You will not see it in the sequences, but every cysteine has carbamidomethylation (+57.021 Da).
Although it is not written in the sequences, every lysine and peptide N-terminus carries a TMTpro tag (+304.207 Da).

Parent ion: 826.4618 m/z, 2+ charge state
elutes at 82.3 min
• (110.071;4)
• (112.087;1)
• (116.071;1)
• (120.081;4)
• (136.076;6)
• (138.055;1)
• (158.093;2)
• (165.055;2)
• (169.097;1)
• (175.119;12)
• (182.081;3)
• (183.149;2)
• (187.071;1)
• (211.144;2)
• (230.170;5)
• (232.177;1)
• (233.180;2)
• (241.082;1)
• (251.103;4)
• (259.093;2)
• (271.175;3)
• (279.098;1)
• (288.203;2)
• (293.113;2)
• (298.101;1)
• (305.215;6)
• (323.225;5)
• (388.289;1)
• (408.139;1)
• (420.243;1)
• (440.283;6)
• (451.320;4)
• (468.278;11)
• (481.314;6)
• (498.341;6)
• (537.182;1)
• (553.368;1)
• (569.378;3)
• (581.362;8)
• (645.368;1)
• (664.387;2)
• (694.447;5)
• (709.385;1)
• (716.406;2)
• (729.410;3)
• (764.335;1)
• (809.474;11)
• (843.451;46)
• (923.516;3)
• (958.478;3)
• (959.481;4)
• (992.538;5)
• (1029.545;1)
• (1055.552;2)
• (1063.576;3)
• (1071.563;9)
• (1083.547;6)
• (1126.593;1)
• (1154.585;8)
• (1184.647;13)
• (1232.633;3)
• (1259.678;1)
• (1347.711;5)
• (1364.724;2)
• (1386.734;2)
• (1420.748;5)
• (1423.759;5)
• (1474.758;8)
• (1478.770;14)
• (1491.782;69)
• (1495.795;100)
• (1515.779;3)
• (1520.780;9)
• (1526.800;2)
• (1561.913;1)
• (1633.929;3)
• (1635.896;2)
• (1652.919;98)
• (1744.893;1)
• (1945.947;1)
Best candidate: YLLDNCAPLLR
Probability: 99%
Next best: none
Chemical formula: C68[13C]7H123N17[15N]2O20S
Precursor mass error: +0.1 ppm
Cleavages seen: 9 of 10
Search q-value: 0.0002
Protein match: Stalled ribosome sensor GCN1 (Gcn1, F1LRI5)
Protein's organism: Rattus norvegicus
Observed mass: 1650.909 Da
Assignments:
843.451,y7
1184.647,y10
175.119,y1
809.474,b4
468.278,b1
1071.563,y9
1154.585,b7
581.362,b2
481.314,y4-NH3
1083.547,b6
498.341,y4
305.215,cleaved tag
440.283,a1
136.076,Y immonium
694.447,b3
923.516,b5
569.378,y5
958.478,y8
729.410,y6
271.175,y2-NH3
1055.552,a6
158.093,y1-NH3
288.203,y2
1364.724,b9
1126.593,a7
553.368,a2
112.087,R-NH3 immonium

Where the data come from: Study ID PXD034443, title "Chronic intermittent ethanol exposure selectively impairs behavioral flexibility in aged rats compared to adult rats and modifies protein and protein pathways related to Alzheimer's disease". Material from Rattus norvegicus was analysed. Enzyme used for proteolysis: trypsin. The mass spectrometer used for acquisition was Q Exactive HF.